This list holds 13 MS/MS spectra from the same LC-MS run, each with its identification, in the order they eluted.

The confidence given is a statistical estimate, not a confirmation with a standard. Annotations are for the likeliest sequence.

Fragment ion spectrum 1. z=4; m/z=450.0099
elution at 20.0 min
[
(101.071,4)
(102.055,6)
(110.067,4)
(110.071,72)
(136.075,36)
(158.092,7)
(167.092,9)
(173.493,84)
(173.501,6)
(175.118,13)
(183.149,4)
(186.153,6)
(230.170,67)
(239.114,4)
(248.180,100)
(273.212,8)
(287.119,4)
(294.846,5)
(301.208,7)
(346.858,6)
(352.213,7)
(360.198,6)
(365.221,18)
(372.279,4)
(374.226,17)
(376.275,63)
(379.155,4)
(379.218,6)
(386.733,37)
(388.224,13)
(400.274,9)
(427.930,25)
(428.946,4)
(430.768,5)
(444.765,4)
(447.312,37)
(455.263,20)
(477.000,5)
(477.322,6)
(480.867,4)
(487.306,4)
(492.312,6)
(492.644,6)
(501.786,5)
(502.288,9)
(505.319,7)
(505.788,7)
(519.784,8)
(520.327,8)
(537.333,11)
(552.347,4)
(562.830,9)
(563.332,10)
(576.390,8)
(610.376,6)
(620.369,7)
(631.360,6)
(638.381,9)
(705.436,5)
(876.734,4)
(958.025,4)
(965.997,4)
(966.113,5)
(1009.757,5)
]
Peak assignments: 101.071 [imm(Q)], 110.071 [imm(H)], 136.075 [imm(Y)], 230.170 [cleaved tag], 273.212 [a1], 301.208 [b1], 372.279 [a2], 376.275 [y1], 379.218 [b5-H2O^2], 388.224 [b5^2], 400.274 [b2], 444.765 [b6^2], 447.312 [y2], 501.786 [b7^2], 537.333 [b3], 610.376 [y3], 620.369 [b4-H2O], 638.381 [b4]
Putative peptide: [TMT6plex]-AVHTHINQGYAK[TMT6plex], probability 99%
Mass error: +0.3 ppm
Observed mass: 1796.010 Da
Stretches of unproven order: Q8-G9

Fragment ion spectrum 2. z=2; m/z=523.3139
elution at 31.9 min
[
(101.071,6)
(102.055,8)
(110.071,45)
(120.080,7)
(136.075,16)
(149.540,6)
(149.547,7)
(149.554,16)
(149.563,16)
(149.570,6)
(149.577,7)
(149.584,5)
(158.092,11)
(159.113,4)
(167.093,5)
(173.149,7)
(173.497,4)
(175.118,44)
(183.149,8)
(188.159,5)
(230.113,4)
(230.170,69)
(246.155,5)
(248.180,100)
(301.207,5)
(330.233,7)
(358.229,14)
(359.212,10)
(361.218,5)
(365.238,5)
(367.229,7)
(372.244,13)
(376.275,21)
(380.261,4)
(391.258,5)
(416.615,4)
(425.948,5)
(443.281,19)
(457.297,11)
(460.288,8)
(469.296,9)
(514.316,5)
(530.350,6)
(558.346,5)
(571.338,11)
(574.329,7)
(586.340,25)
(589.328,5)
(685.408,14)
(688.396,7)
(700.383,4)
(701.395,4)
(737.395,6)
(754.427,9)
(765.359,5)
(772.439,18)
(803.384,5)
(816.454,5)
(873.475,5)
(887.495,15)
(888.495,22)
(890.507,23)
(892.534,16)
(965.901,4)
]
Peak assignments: 101.071 [imm(Q)], 102.055 [imm(E)], 158.092 [y1-NH3], 175.118 [y1], 230.170 [cleaved tag], 330.233 [a1], 358.229 [b1], 361.218 [y3], 457.297 [b2], 460.288 [y4], 558.346 [a3], 586.340 [b3], 589.328 [y5], 685.408 [b4], 688.396 [y6], 754.427 [b5-H2O], 772.439 [b5]
Putative peptide: [TMT6plex]-QVEVSVR, probability 99%
Mass error: +0.2 ppm
Observed mass: 1044.613 Da
Stretches of unproven order: none

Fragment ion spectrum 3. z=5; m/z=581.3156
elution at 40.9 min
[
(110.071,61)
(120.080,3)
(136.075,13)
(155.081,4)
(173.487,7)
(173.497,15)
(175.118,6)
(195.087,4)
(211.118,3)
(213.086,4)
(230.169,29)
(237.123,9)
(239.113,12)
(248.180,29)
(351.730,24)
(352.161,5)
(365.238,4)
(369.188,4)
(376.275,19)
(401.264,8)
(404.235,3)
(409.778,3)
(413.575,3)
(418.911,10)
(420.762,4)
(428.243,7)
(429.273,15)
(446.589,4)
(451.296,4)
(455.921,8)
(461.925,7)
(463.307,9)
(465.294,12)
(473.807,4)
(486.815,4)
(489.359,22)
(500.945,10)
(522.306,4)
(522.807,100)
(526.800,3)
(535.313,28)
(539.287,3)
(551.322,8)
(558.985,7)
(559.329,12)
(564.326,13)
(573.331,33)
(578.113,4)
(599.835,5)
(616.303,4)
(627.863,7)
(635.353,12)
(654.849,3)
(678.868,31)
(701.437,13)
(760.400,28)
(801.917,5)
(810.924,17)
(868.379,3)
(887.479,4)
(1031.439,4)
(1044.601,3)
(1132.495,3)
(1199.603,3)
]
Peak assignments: 110.071 [imm(H)], 136.075 [imm(Y)], 211.118 [internal TH-CO], 213.086 [internal PD], 230.169 [cleaved tag], 239.113 [internal TH], 351.730 [b2^2], 369.188 [internal PDR], 376.275 [y1], 401.264 [b3^2], 420.762 [y5-NH3^2], 428.243 [b7^3], 429.273 [y5^2], 461.925 [b8^3], 465.294 [b4^2], 489.359 [y2], 522.807 [b5^2], 526.800 [y7-NH3^2], 535.313 [y7^2], 564.326 [b6-H2O^2], 573.331 [b6^2], 599.835 [y8^2], 635.353 [y9^2], 678.868 [y10^2], 701.437 [y4], 760.400 [y11^2], 801.917 [y12-H2O^2], 810.924 [y12^2], 1044.601 [b5]
Putative peptide: [TMT6plex]-K[TMT6plex]DVQDTHTYSAEPDRPDIK[TMT6plex], probability 99%
Mass error: -0.8 ppm
Observed mass: 2901.542 Da
Stretches of unproven order: K1-D2, P13-D14, P16-D17

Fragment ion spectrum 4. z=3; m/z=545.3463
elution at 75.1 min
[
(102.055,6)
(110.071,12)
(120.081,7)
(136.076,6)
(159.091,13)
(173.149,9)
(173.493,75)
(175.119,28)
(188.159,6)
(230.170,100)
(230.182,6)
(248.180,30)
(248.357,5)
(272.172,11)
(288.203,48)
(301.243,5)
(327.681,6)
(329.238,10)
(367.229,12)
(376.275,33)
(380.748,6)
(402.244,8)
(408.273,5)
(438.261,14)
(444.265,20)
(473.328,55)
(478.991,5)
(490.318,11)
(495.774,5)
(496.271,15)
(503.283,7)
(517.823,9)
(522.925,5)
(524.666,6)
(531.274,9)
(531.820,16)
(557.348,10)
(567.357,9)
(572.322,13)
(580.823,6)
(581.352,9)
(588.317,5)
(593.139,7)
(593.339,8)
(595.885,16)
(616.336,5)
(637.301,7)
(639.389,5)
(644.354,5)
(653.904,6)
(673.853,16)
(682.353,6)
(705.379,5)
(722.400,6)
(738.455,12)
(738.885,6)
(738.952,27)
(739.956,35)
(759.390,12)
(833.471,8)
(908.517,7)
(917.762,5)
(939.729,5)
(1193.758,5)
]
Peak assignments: 120.081 [imm(F)], 230.170 [cleaved tag], 301.243 [a1], 329.238 [b1], 376.275 [y1], 444.265 [b2], 473.328 [y2], 531.820 [b5^2], 581.352 [b6^2], 595.885 [y6^2], 705.379 [b4]
Putative peptide: [TMT6plex]-VDFNK[TMT6plex]VPK[TMT6plex], probability 99%
Mass error: -0.1 ppm
Observed mass: 1633.017 Da
Stretches of unproven order: F3-N4

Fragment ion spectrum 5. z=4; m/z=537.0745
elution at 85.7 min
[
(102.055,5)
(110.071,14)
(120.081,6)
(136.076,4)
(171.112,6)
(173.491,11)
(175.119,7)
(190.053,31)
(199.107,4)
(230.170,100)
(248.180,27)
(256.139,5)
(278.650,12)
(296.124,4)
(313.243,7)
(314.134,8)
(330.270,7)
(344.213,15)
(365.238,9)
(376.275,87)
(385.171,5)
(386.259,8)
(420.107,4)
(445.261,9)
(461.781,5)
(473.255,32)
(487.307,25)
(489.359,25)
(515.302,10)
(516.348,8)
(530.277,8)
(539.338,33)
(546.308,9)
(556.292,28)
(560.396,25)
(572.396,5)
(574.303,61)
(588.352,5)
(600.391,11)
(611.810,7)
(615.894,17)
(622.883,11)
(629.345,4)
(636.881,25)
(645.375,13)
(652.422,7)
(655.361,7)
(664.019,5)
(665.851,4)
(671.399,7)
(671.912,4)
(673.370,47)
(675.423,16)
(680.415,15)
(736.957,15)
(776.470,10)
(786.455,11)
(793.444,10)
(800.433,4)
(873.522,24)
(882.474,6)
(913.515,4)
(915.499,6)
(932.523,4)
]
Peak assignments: 102.055 [imm(E)], 171.112 [internal PT-CO], 199.107 [internal PT], 230.170 [cleaved tag], 296.124 [internal PTD-H2O], 314.134 [internal PTD], 344.213 [b1], 376.275 [y1], 385.171 [internal PTDA], 445.261 [a2], 473.255 [b2], 487.307 [internal EK[TMT6plex]], 489.359 [y2], 546.308 [a3], 556.292 [b3-H2O], 560.396 [y3], 574.303 [b3], 600.391 [internal IEK[TMT6plex]], 615.894 [y7^2], 636.881 [b7^2], 645.375 [a4], 655.361 [b4-H2O], 673.370 [b4], 675.423 [y4], 680.415 [y8^2], 736.957 [y9^2], 776.470 [y5], 786.455 [b5], 793.444 [b10^2], 873.522 [y6], 915.499 [b6]
Putative peptide: [TMT6plex]-NETVIEK[TMT6plex]PTDALK[TMT6plex], probability 99%
Mass error: +1.3 ppm
Observed mass: 2144.269 Da
Stretches of unproven order: none

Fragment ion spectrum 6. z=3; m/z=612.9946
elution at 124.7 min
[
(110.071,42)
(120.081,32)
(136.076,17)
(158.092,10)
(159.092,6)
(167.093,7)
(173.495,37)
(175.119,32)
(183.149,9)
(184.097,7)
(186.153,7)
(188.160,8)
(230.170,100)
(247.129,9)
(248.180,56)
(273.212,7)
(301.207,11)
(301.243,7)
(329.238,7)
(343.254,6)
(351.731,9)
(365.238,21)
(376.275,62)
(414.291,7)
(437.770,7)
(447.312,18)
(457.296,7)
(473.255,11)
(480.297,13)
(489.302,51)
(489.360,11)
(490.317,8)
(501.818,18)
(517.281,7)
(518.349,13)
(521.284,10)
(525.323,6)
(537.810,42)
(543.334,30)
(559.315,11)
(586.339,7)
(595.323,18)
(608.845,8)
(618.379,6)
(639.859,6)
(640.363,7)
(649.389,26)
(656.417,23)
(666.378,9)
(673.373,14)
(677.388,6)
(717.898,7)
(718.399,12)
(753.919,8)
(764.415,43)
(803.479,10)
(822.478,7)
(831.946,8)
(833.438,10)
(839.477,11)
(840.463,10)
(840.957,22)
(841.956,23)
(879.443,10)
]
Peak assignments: 120.081 [imm(F)], 158.092 [y1-NH3], 175.119 [y1], 230.170 [cleaved tag], 473.255 [b2], 521.284 [y4], 586.339 [b3], 673.373 [b4]
Putative peptide: [TMT6plex]-ENISISSDQLAQFR, probability 90%
Mass error: +2.1 ppm
Observed mass: 1835.962 Da
Stretches of unproven order: E1-N2, I5-L10, A11-F13

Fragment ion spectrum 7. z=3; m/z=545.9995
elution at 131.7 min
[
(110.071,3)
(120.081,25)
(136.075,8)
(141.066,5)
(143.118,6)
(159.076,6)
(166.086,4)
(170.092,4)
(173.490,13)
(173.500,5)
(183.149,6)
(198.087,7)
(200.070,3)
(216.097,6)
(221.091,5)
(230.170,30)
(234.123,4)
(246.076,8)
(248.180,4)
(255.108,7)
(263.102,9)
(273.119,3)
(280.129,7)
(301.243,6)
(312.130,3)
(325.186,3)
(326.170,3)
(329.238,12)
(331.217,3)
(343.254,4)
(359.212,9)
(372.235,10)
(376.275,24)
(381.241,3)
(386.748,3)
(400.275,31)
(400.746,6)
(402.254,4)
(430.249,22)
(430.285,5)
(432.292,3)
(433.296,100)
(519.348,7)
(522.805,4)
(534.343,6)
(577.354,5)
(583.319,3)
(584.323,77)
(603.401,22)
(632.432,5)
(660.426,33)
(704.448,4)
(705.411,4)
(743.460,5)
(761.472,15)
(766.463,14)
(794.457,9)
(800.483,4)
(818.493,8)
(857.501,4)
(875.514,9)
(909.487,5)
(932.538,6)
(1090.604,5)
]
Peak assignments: 120.081 [imm(F)], 141.066 [internal TG-H2O], 159.076 [internal TG], 198.087 [internal TGG-H2O], 216.097 [internal TGG], 230.170 [cleaved tag], 273.119 [internal TGGG], 301.243 [a1], 329.238 [b1], 372.235 [y6-H2O^2], 376.275 [y1], 381.241 [y6^2], 400.275 [b2], 400.746 [y7-H2O^2], 433.296 [y2], 519.348 [a3], 603.401 [y4], 632.432 [a4], 660.426 [b4], 704.448 [y5], 743.460 [b5-H2O], 761.472 [b5], 800.483 [b6-H2O], 818.493 [b6], 857.501 [b7-H2O], 875.514 [b7], 932.538 [b8], 1090.604 [b10]
Putative peptide: [TMT6plex]-VAFITGGGTGIGK[TMT6plex], probability 99%
Mass error: +0.3 ppm
Observed mass: 1634.977 Da
Stretches of unproven order: F3-I4

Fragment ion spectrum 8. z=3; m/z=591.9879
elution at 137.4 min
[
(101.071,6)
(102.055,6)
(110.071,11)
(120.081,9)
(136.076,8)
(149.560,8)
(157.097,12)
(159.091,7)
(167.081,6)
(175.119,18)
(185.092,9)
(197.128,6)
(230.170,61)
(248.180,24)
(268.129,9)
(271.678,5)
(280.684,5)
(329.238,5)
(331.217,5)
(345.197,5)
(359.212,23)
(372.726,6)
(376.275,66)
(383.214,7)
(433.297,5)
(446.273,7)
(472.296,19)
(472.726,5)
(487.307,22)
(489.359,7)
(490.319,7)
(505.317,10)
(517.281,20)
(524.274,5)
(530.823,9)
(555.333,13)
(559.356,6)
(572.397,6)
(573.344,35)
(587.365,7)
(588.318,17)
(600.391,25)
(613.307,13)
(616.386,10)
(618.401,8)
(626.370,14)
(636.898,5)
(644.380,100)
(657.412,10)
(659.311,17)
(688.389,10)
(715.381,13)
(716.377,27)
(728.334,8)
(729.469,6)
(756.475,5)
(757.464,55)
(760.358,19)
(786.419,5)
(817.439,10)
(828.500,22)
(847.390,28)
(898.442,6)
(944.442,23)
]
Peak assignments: 101.071 [imm(Q)], 102.055 [imm(E)], 175.119 [y1], 230.170 [cleaved tag], 345.197 [b1], 446.273 [y4], 517.281 [b3], 559.356 [y5], 588.318 [b4], 715.381 [y13^2], 716.377 [b5], 817.439 [y7]
Putative peptide: [TMT6plex]-DTAAQIQEELGTLR, probability 90%
Mass error: -3.0 ppm
Observed mass: 1772.942 Da
Stretches of unproven order: T2-A3, I6-Q7, G11-L13
Likely also present: [TMT6plex]-VTGLM[Oxidation]EGLDYQFR/3 at m/z 591.97, with 487.307 [b3], 600.391 [b4], 613.307 [y4], 728.334 [y5], 898.442 [y7]

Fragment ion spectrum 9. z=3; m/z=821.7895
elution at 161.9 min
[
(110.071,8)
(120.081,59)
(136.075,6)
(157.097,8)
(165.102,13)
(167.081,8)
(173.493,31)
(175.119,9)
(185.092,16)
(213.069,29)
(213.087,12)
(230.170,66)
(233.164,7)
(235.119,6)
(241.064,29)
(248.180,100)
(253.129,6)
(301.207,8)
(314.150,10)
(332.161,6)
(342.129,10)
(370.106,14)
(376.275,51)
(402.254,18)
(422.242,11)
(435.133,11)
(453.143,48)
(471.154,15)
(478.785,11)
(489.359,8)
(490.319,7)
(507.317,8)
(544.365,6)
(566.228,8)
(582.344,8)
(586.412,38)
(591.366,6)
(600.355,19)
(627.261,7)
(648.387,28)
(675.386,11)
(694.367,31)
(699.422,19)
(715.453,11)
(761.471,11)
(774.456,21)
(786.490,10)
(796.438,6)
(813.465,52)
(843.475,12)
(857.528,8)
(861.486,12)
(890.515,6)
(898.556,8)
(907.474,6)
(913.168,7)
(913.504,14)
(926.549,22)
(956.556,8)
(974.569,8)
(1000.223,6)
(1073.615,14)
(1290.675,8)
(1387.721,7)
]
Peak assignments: 230.170 [cleaved tag], 376.275 [y1], 489.359 [y2], 586.412 [y3], 675.386 [b5], 715.453 [y4], 774.456 [b6], 786.490 [y5], 843.475 [b7-H2O], 857.528 [y6], 861.486 [b7], 956.556 [b8-H2O], 974.569 [b8]
Putative peptide: [TMT6plex]-ISSSAVSIEESSSLAAEPLK[TMT6plex], probability 99%
Mass error: -2.2 ppm
Observed mass: 2462.347 Da
Stretches of unproven order: I1-A5, E9-L14
Likely also present: [TMT6plex]-ATPTVNLFPPSSEELGTNK[TMT6plex]/3 at m/z 820.78, with 402.254 [b2], 490.319 [y2], 591.366 [y3], 600.355 [b4], 648.387 [y4], 699.422 [b5], 761.471 [y5], 813.465 [b6], 890.515 [y6], 926.549 [b7], 1073.615 [b8], 1290.675 [y10], 1387.721 [y11]

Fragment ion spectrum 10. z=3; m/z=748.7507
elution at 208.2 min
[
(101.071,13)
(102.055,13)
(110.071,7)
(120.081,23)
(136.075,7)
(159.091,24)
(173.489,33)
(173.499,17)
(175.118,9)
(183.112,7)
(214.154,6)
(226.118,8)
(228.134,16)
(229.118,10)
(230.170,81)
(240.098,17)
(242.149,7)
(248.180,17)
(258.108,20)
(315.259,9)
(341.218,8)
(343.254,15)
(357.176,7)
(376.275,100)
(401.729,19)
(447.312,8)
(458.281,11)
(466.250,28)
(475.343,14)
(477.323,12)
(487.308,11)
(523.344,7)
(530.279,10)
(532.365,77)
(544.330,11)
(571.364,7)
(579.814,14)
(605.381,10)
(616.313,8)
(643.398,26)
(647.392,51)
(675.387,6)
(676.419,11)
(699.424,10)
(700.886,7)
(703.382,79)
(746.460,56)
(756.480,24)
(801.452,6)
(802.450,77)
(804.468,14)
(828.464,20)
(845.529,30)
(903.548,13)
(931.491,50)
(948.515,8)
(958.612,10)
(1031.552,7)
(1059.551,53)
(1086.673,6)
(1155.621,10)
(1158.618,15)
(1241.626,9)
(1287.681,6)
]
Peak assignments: 101.071 [imm(Q)], 102.055 [imm(E)], 159.091 [imm(W)], 230.170 [cleaved tag], 315.259 [a1], 343.254 [b1], 357.176 [internal DLQ], 376.275 [y1], 458.281 [b2], 477.323 [y2], 571.364 [b3], 605.381 [y3], 676.419 [y4], 699.424 [b4], 828.464 [b5], 903.548 [y6], 1155.621 [b8]
Putative peptide: [TMT6plex]-LDLQEVNNWVQAQTK[TMT6plex], probability 99%
Mass error: -0.6 ppm
Observed mass: 2243.230 Da
Stretches of unproven order: V6-N8, V10-Q11

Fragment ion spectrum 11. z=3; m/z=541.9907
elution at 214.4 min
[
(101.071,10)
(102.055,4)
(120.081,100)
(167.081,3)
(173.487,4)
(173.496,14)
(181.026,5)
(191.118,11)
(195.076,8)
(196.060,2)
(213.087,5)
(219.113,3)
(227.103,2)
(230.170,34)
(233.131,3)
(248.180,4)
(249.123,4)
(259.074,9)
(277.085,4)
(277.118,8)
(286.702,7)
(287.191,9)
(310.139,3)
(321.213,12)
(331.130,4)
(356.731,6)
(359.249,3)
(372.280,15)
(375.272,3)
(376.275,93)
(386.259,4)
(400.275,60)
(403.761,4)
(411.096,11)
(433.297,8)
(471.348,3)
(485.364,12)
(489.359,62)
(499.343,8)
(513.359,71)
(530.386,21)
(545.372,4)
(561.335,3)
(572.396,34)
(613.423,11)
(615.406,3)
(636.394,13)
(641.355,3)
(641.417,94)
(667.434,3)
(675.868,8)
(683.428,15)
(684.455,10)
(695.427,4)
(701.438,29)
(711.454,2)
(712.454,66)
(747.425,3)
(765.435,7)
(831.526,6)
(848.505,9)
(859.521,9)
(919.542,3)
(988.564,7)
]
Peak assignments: 101.071 [imm(Q)], 102.055 [imm(E)], 120.081 [imm(F)], 191.118 [internal AF-CO], 219.113 [internal AF], 230.170 [cleaved tag], 249.123 [internal FE-CO], 259.074 [internal EM[Oxidation]-H2O], 277.085 [internal EM[Oxidation]], 277.118 [internal FE], 287.191 [b1], 359.249 [y1-NH3], 372.280 [a2], 376.275 [y1], 400.275 [b2], 471.348 [y2-H2O], 485.364 [a3], 489.359 [y2], 513.359 [b3], 572.396 [y3-CH4SO], 613.423 [a4], 636.394 [y3], 641.417 [b4], 684.455 [a5], 695.427 [b5-NH3], 701.438 [y4-CH4SO], 712.454 [b5], 747.425 [y4-H2O], 765.435 [y4], 831.526 [a6], 848.505 [y5-CH4SO], 859.521 [b6], 919.542 [y6-CH4SO], 988.564 [b7]
Putative peptide: [TMT6plex]-GLLQAFEM[Oxidation]LK[TMT6plex], probability 99%
Mass error: +1.9 ppm
Observed mass: 1622.950 Da
Stretches of unproven order: none

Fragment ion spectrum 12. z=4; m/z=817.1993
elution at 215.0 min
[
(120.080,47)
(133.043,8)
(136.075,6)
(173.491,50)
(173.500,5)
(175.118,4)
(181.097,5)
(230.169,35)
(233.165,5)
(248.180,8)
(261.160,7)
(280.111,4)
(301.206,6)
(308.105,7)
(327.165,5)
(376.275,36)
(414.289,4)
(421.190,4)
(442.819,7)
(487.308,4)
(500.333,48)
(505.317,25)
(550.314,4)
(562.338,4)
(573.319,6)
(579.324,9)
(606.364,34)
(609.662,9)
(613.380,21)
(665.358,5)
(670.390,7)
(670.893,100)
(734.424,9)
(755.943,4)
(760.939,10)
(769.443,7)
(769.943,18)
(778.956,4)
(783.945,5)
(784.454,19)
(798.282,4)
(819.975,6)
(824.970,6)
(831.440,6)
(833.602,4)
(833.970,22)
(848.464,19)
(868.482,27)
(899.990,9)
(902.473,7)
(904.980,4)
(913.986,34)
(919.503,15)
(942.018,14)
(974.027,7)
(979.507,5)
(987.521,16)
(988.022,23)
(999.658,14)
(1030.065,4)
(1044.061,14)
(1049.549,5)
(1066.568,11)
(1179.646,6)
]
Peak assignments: 120.080 [imm(F)], 133.043 [imm(C(cam))], 230.169 [cleaved tag], 233.165 [internal FL-CO], 261.160 [internal FL], 280.111 [internal C[Carbamidomethyl]F-CO], 301.206 [b1], 308.105 [internal C[Carbamidomethyl]F], 327.165 [internal PTQ], 376.275 [y1], 414.289 [b2], 421.190 [internal C[Carbamidomethyl]FL], 442.819 [b4^2], 487.308 [y2-H2O], 500.333 [b5^2], 505.317 [y2], 606.364 [y3], 613.380 [b7^2], 670.893 [b8^2], 734.424 [y4], 760.939 [b10-H2O^2], 769.943 [b10^2], 824.970 [b11-H2O^2], 831.440 [y5-NH3], 833.970 [b11^2], 848.464 [y5], 902.473 [y6-NH3], 904.980 [b12-H2O^2], 913.986 [b12^2], 919.503 [y6], 987.521 [b13^2], 988.022 [b13^2 M+1], 999.658 [b5], 1044.061 [b14^2], 1049.549 [y7-NH3], 1066.568 [y7], 1179.646 [y8]
Putative peptide: [TMT6plex]-AILK[TMT6plex]DPEDPTQC[Carbamidomethyl]FLLFANQTEK[TMT6plex], probability 99%
Mass error: +0.2 ppm
Observed mass: 3264.768 Da
Stretches of unproven order: L3-K4, P6-E7, P9-T10

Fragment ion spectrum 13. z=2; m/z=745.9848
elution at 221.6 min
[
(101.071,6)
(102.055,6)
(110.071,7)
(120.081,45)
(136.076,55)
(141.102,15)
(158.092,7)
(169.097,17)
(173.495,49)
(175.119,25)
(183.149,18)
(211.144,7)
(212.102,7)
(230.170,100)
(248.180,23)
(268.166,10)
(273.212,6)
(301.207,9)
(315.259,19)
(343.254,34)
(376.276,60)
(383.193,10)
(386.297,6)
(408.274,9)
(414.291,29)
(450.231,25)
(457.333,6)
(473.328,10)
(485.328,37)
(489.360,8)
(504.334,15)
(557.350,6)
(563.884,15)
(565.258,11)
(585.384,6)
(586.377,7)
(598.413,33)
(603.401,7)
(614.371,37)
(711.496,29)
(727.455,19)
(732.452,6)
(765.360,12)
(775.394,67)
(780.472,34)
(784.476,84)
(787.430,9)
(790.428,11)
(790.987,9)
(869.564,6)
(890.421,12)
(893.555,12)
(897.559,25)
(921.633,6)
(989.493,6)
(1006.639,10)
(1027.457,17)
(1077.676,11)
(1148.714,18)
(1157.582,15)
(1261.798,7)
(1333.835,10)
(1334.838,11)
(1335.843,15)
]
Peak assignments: 158.092 [y1-NH3], 175.119 [y1], 212.102 [internal GPG], 230.170 [cleaved tag], 268.166 [internal PLG], 315.259 [a1], 343.254 [b1], 386.297 [a2], 414.291 [b2], 457.333 [a3], 485.328 [b3], 598.413 [b4], 711.496 [b5], 780.472 [y8], 893.555 [y9], 921.633 [b7], 1006.639 [y10], 1077.676 [y11], 1148.714 [y12]
Putative peptide: [TMT6plex]-LAALLPLGPGALR, probability 99%
Mass error: +0.2 ppm
Observed mass: 1489.955 Da
Stretches of unproven order: P6-L7, G8-L12

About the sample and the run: Sample origin: Sus scrofa domesticus. The study asks how low cumulative doses of doxorubicin affect the myocardium of pigs with pre-existing left ventricular pressure overload from aortic banding. Sixteen pigs were split into control, doxorubicin, banding and banding plus doxorubicin groups, and the heart tissue was analysed by TMT10plex quantitative proteomics, with groups mixed within each multiplex run. Experimental condition: strain: Large White; material: myocardial tissue. Digestion was done with trypsin. How were the spectra acquired? On Orbitrap Fusion, using HCD.